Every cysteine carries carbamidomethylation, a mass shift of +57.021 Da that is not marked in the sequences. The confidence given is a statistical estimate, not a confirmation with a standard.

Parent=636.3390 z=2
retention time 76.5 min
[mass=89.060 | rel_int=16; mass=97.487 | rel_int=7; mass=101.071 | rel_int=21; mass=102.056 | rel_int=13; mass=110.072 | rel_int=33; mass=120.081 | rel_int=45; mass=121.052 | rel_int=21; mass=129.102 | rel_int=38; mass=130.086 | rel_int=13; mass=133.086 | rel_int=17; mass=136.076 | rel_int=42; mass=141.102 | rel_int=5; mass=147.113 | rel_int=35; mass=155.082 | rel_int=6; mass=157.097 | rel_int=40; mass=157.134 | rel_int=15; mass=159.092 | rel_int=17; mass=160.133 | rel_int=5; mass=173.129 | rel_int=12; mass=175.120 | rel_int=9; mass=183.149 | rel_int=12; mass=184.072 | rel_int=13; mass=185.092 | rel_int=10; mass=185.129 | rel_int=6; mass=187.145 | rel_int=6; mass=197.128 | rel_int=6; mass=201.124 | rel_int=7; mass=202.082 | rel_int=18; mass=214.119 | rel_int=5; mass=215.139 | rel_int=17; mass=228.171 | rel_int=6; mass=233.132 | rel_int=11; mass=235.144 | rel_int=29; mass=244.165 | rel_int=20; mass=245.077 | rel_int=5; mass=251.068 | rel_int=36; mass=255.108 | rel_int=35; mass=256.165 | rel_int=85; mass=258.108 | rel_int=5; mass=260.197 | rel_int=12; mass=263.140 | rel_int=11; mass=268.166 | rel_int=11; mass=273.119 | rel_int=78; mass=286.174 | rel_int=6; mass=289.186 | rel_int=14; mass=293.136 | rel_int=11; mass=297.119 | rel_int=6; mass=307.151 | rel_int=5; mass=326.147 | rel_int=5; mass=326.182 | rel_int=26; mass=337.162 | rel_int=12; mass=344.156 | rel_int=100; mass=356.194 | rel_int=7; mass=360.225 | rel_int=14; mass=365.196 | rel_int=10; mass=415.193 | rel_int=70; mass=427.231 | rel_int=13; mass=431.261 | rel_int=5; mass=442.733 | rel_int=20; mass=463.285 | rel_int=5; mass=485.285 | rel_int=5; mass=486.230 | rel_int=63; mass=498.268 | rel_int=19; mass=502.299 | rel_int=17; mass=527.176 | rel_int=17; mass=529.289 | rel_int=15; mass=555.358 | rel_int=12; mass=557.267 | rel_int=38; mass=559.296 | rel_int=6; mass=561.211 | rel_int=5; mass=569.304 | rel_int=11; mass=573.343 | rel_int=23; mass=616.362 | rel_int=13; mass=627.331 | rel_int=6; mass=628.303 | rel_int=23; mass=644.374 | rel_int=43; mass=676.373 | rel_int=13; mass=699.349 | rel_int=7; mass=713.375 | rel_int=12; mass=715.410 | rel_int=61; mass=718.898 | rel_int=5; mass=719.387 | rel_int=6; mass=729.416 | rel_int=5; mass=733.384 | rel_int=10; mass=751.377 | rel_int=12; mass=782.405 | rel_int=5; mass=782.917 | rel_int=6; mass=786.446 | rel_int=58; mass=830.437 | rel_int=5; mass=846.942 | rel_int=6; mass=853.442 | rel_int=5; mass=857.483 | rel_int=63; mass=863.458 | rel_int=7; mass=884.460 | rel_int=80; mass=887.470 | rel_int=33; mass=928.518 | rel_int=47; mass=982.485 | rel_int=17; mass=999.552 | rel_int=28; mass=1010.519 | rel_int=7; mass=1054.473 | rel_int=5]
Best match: (+43.01)-ASAAAAAAAAAAAAAK, 0.99
Chemical formula: C52H90N18O19; Precursor mass error: +0.4 ppm; From protein: Homeobox protein HMX3 (HMX3, A6NHT5); Protein positions: 59-74; Protein's organism: Homo sapiens; Residues whose order the peaks leave open: A1-S2
Fragment matches: y1-H2O 129.102 | y1-NH3 130.086 | y1 147.113 | b2-H2O 184.072 | y2-NH3 201.124 | b2 202.082 | AAA internal 214.119 | b3-H2O 255.108 | b3 273.119 | y3 289.186 | b4-H2O 326.147 | b4 344.156 | y4 360.225 | b5 415.193 | y5 431.261 | b6 486.230 | y6 502.299 | b7 557.267 | prec-H2O++ 627.331 | b8 628.303 | y8 644.374 | y9 715.410 | y10 786.446 | y11 857.483 | y12 928.518 | y13 999.552

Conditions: Source species: Homo sapiens. Sample conditions: strain: U2OS; treatment: hydroxyurea; time: 2 h; extract: His10-SUMO-2 conjugate purification (denaturing). Fragmentation type: HCD.